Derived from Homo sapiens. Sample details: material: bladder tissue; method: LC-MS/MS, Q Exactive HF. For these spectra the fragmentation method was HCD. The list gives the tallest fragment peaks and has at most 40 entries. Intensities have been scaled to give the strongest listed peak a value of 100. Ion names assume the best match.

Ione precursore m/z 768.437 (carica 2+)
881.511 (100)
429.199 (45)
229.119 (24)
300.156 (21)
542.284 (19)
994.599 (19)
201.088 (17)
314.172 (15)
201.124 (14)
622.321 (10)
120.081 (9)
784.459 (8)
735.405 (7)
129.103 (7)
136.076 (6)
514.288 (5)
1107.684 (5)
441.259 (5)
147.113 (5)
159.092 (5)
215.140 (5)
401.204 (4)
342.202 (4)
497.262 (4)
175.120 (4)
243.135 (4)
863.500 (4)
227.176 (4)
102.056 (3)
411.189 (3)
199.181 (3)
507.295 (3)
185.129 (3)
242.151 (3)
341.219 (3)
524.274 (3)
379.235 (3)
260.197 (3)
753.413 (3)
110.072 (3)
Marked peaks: 102.056 (imm(E)) | 129.103 (y1-H2O) | 147.113 (y1) | 185.129 (LA internal) | 199.181 (IL-CO internal) | 201.088 (AE internal) | 201.124 (a2) | 215.140 (EI-CO internal) | 227.176 (IL internal) | 229.119 (b2) | 242.151 (LQ internal) | 243.135 (EI internal) | 260.197 (y2) | 300.156 (b3) | 314.172 (LAE internal) | 379.235 (LPPA internal) | 401.204 (a4) | 411.189 (b4-H2O) | 429.199 (b4) | 441.259 (y8 2+) | 507.295 (PPALQ internal) | 514.288 (a5) | 524.274 (b5-H2O) | 542.284 (b5) | 622.321 (PPALQD internal) | 784.459 (y7) | 863.500 (y8-H2O) | 881.511 (y8) | 994.599 (y9) | 1107.684 (y10)
Putative peptide: N(deam)LAEILPPALQDIK
Match probability: 0.99
Other candidates: nothing close
Modified residues: deamidation on N1; Molecular formula: C70H118N16O22; Explained intensity: 88%; Backbone bonds with an ion: 8 of 13; Protein's organism: Homo sapiens; Residues whose order the peaks leave open: N1-L2, P8-D12